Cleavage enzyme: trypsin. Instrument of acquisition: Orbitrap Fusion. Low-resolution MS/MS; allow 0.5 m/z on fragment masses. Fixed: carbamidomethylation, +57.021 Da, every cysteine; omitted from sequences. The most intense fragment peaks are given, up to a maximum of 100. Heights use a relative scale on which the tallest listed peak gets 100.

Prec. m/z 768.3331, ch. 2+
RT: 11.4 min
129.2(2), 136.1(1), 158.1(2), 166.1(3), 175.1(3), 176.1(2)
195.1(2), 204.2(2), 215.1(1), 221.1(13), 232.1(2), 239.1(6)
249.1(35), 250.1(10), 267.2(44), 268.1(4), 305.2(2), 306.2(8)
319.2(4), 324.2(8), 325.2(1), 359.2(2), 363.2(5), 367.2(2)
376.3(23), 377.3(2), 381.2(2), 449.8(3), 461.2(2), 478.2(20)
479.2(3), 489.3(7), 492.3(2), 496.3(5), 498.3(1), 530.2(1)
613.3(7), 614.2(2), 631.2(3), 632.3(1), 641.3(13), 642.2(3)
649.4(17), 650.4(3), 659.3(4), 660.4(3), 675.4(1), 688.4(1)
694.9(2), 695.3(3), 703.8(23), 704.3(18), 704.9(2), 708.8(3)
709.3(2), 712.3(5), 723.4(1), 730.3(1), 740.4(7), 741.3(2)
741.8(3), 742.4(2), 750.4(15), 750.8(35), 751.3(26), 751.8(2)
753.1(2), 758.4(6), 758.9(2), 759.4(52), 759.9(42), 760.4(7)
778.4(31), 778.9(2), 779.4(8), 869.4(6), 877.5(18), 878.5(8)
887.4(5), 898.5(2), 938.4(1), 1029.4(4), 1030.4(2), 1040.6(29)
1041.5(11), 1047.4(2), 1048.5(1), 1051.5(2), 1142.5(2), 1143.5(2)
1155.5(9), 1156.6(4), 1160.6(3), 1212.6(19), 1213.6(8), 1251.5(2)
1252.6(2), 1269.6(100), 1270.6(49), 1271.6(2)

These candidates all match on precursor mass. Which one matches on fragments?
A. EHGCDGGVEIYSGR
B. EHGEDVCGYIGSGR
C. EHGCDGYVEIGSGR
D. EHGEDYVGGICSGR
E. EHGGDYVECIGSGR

E
Looking at matched b and y ions, we get 8 for A, 14 for B, 13 for C, 11 for D and 22 for E.

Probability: 0.99
Peak annotations:
imm. Y 136.1
y1 175.1
y2 232.1
a2 239.1
b2-H2O 249.1
b2 267.2
b3-H2O 306.2
y3 319.2
b3 324.2
b4-H2O 363.2
y4 376.3
y4 13C 377.3
b5-H2O 478.2
y5 489.3
b5 496.3
b6-H2O 641.3
y6 649.4
y6 13C 650.4
b6 659.3
y13(2+) 703.8
b7-H2O 740.4
b7-H2O 13C 741.3
b7 758.4
precursor-H2O(2+) 759.4
y7 778.4
b8-H2O 869.4
y8 877.5
y8 13C 878.5
b8 887.4
b9-H2O 1029.4
b9-H2O 13C 1030.4
y9 1040.6
y9 13C 1041.5
b9 1047.4
b9 13C 1048.5
b10-H2O 1142.5
b10-H2O 13C 1143.5
y10 1155.5
y10 13C 1156.6
b10 1160.6
y11 1212.6
y11 13C 1213.6
y12-H2O 1251.5
y12 1269.6
y12 13C 1270.6